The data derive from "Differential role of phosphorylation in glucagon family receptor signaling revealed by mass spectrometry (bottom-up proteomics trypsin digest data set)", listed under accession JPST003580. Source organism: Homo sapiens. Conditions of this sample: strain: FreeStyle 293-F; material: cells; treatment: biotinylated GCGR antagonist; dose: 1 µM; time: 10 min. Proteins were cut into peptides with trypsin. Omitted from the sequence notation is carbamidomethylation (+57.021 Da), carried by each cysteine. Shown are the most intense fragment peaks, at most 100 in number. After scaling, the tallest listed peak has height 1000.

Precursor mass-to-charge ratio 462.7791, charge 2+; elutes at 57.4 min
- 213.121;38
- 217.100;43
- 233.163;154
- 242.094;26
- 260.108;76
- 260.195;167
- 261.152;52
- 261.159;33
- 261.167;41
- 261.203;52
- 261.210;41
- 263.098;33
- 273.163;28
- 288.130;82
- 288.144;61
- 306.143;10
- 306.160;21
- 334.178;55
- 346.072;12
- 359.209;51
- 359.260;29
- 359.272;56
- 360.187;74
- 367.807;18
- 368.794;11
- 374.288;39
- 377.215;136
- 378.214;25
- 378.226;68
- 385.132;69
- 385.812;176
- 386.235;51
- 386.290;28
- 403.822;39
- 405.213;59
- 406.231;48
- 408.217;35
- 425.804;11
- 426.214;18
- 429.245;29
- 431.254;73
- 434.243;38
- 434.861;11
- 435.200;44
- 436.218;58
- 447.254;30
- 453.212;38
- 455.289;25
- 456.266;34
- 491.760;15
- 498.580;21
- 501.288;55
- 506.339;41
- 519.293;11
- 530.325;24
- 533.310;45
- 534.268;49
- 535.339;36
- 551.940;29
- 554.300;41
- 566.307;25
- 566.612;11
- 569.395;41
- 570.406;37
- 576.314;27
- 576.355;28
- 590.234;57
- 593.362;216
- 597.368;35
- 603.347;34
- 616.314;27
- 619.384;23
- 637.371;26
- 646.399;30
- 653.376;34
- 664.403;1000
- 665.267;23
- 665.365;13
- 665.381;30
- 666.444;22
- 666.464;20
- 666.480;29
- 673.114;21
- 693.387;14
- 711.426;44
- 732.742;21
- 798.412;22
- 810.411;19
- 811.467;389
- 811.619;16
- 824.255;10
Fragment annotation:
y6: 664.403
y7: 811.467
y5: 593.362
y2: 260.195
a2: 233.163
int. ASFV: 405.213
int. SFV: 334.178
y4: 506.339
int. FASF: 453.212
b2: 261.159
y6-H2O: 646.399
y3: 359.260
a6: 637.371
b5: 566.307
b6: 665.365
int. FAS: 306.143
Interpretation: LFASFVLK (confidence 0.99)
PTMs: none | Chemical formula: C47H73N9O10 | Precursor error: -4.7 ppm | Bond coverage: 6 of 7 | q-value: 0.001 | Protein: Glucagon receptor (GCGR, P47871) | Termini: one end was not made by the enzyme | Residues the ladder does not order: L7-K8